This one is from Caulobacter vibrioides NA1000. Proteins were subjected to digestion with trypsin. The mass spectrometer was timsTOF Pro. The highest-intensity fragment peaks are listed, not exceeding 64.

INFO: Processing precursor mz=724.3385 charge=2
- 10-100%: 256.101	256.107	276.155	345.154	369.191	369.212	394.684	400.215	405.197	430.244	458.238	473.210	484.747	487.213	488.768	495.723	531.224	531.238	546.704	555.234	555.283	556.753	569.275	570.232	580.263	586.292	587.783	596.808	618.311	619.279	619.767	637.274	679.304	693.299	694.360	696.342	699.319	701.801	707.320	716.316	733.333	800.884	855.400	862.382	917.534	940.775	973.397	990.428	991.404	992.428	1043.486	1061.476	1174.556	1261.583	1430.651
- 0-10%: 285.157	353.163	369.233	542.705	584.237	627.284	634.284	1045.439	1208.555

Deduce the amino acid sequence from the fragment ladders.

With a charge of 2+, the precursor at m/z 724.3385 amounts to 1446.662 Da as a neutral molecule.

y ladder as read from the C-terminus, with water plus a proton (19.018) as the base:
y2 276.155: +257.137 = possibly E + K, or R + T (order not shown)
y3 405.197: +129.042 = E
y5 618.311: +213.114 = possibly G + R, or N + V (order not shown)
y6 733.333: +115.022 = D
y7 862.382: +129.049 = E
y8 990.428: +128.046 = Q
y9 1061.476: +71.048 = A
y10 1174.556: +113.080 = L/I
y11 1261.583: +87.027 = S
The gap from the last y ion to the whole peptide (MH+) is 186.09, which corresponds to W

For the b series, read from the N-terminus and start from a proton (1.007):
b? 458.238: +457.231 = a gap that this step does not resolve
b? 586.292: +128.054 = Q
b? 1043.486: +457.194 = a gap that this step does not resolve
From the last b ion to the whole peptide (MH+, less water): 386.17 = a gap that this step does not resolve

What the steps support is WSLAQED{213.114}E{257.137}; they leave the rest open. Any L could be I.

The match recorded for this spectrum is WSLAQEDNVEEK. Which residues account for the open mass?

Gap 213.114 -> NV (213.111)
Gap 257.137 -> EK (257.138)
Total: 1446.663 Da calculated, 1446.662 Da from the precursor.

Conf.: 99%
Identified fragments: 1061.476 is y9 | 405.197 is y3 | 369.191 is b3-H2O | 458.238 is b4 | 862.382 is y7 | 256.107 is b2-H2O | 733.333 is y6 | 495.723 is y8++ | 716.316 is y6-NH3 | 1174.556 is y10 | 276.155 is y2 | 973.397 is y8-NH3 | 1261.583 is y11 | 487.213 is y8-NH3++ | 531.238 is y9++ | 1043.486 is b9 | 618.311 is y5 | 400.215 is int SLAQ | 990.428 is y8 | 569.275 is b5-NH3 | 587.783 is y10++ | 586.292 is b5 | 430.244 is a4